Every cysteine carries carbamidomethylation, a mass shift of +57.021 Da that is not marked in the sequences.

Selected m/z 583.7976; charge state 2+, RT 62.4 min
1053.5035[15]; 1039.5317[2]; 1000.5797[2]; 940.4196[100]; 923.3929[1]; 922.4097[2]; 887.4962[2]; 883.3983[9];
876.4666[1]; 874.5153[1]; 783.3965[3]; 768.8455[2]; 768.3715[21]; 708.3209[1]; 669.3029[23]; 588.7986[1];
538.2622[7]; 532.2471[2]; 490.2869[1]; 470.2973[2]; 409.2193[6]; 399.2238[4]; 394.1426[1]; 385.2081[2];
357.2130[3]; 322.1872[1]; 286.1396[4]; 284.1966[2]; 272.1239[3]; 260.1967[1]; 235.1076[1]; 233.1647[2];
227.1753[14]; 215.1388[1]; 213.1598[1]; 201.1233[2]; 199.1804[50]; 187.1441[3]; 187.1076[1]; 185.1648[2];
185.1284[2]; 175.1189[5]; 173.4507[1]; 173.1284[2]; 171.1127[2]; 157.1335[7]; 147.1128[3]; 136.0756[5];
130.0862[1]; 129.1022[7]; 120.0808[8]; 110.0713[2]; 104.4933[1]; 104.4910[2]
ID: LLGDVMESFR
ID confidence: almost certain
Alternatives: none close
Mods: none | Chemical formula: C51H83N13O16S | Theoretical neutral mass: 1165.5801 Da | Intensity explained: 80% | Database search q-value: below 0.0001 | Source protein: Fumarate hydratase class II (fumC, A0AA86ALL2) | Residues: 374-383 | Species: Sulfurospirillum multivorans
Explained peaks:
- F immonium, 120.08
- LG internal, 171.11
- y1, 175.12
- a2, 199.18
- b2, 227.18
- SF internal, 235.11
- GDV internal, 272.12
- b3, 284.20
- LGD internal, 286.14
- y2, 322.19
- LGDV internal, 385.21
- b4, 399.22
- y3, 409.22
- y4, 538.26
- y5, 669.30
- y6, 768.37
- y7, 883.40
- y8-H2O, 922.41
- y8-NH3, 923.39
- y8, 940.42
- y9, 1053.50

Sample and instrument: Species listed for the study: Sulfurospirillum multivorans and Sulfurospirillum cavolei NBRC 109482. Conditions of this sample: material: cells; extract: crude extract, short SDS gel cleanup. Digestion protease: trypsin. Spectra from Orbitrap Fusion, fragmentation method HCD.